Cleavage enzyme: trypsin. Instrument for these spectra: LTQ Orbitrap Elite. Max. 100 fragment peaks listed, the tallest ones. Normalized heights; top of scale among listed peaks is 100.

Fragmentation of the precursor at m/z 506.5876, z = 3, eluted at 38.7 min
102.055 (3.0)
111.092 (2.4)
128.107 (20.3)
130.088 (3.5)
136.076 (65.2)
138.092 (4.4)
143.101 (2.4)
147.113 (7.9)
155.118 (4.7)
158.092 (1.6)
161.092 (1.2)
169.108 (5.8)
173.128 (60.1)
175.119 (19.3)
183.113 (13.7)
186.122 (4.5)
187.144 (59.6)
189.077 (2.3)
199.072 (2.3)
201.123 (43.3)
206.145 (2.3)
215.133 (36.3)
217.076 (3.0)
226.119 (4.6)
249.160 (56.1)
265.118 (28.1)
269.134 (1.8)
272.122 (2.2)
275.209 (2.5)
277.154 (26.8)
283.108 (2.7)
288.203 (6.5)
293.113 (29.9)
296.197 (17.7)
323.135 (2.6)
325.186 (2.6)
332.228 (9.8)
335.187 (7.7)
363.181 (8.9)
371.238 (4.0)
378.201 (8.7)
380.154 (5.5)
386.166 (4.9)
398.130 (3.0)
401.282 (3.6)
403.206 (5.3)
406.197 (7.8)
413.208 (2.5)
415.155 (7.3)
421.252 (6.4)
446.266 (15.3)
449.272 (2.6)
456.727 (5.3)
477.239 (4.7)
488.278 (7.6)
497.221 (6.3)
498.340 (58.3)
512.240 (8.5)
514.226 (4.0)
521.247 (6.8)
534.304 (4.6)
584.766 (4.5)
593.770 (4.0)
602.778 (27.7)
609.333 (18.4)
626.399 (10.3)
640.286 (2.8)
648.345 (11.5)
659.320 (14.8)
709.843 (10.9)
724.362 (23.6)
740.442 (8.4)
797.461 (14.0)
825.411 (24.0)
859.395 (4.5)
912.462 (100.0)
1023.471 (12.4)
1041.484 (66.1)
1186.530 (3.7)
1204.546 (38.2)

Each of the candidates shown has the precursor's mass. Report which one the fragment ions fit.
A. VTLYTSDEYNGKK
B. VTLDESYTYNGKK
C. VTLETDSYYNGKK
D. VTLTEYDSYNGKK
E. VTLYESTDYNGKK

Answer: E

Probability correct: 99%
Assigned peaks:
147.113: y(1)
275.209: y(2)
332.228: y(3)
609.333: y(5)
724.362: y(6)
825.411: y(7)
413.208: y(7)^2
456.727: y(8)^2
1041.484: y(9)
521.247: y(9)^2
1204.546: y(10)
602.778: y(10)^2
659.320: y(11)^2
709.843: y(12)^2
201.123: b(2)
1186.530: b(10)
130.088: y(1)-17
1023.471: y(9)-18
512.240: y(9)-18^2
593.770: y(10)-18^2
183.113: b(2)-18
296.197: b(3)-18
173.128: a(2)
186.122: internal GK
249.160: internal LY-28
265.118: internal YE-28
277.154: internal LY
293.113: internal YE
378.201: internal TLY
406.197: internal LYE
102.055: E immonium
136.076: Y immonium